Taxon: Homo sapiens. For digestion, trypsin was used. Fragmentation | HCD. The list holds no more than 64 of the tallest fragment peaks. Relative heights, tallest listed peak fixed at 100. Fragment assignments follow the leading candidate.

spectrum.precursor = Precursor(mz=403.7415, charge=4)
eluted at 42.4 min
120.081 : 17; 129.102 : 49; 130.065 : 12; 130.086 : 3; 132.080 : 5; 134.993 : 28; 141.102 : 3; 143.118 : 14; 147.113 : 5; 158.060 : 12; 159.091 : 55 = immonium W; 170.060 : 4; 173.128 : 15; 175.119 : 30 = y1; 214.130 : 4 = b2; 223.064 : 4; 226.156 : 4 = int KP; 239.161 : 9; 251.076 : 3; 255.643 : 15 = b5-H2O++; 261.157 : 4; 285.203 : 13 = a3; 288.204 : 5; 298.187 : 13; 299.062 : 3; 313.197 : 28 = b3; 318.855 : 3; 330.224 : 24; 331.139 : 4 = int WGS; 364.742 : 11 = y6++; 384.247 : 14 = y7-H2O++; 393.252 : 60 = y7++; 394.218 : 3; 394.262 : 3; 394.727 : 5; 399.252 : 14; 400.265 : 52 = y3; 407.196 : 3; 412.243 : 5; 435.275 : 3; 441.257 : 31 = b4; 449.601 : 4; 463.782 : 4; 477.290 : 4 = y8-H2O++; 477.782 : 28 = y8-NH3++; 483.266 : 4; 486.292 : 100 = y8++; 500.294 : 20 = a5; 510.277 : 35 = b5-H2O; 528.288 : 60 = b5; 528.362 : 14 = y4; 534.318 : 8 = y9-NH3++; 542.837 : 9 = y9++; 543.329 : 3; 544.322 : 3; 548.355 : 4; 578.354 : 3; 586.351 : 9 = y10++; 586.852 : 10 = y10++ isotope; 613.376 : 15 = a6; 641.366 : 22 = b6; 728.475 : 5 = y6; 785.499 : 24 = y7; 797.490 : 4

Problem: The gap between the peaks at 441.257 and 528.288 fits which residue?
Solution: The residue matching the gap of 87.031 is serine (S), residue mass 87.032.

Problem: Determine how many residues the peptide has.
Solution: The peptide has 14 residues.

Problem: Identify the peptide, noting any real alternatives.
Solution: RGVQSLWGSLKPKR, 99%

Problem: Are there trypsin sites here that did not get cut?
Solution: The number of missed sites is 2: after R1 and K13.

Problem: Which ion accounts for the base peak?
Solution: The signal at m/z 486.292 corresponds to y8++, namely the last 8 residues (WGSLKPKR), charge 2+.

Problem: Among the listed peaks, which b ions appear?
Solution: b2, b3, b4, b5 and b6.